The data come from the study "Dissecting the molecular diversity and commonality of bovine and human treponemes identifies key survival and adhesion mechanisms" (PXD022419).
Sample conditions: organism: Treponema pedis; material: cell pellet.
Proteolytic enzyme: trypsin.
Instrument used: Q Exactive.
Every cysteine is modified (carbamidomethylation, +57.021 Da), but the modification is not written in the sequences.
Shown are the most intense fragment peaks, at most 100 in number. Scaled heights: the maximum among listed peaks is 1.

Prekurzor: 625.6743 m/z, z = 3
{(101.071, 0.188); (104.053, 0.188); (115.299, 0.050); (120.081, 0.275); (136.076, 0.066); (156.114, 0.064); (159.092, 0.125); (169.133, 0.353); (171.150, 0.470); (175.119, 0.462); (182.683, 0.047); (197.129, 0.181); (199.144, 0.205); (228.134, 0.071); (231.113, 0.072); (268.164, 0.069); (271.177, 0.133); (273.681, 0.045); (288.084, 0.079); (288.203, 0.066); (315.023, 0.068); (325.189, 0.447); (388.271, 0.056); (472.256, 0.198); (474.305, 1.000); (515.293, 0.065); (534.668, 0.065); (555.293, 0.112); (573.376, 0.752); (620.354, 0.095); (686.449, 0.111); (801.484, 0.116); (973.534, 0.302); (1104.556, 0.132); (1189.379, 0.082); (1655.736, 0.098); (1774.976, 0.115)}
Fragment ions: 101.071 imm Q; 104.053 imm M; 120.081 imm F; 169.133 internal VP-CO; 171.150 a2; 175.119 y1; 197.129 internal VP; 199.144 b2; 228.134 internal VQ; 271.177 y2-NH3; 288.084 internal GDD; 288.203 y2; 325.189 internal PVQ; 472.256 internal PVQF; 474.305 y4; 573.376 y5; 801.484 y7; 973.534 y9
Best candidate: VVPVQFTMGDDLVSVIR (0.99)
PTMs: none
Theoretical neutral mass: 1873.9972 Da
Precursor error: +2.1 ppm
Bond coverage: 7 of 16
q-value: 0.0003
From protein: Soluble ligand binding domain-containingprotein (TPE_1069, S5ZTV9)
Residues the ladder does not order: P3-M8, G9-D10, D11-L12, S14-V15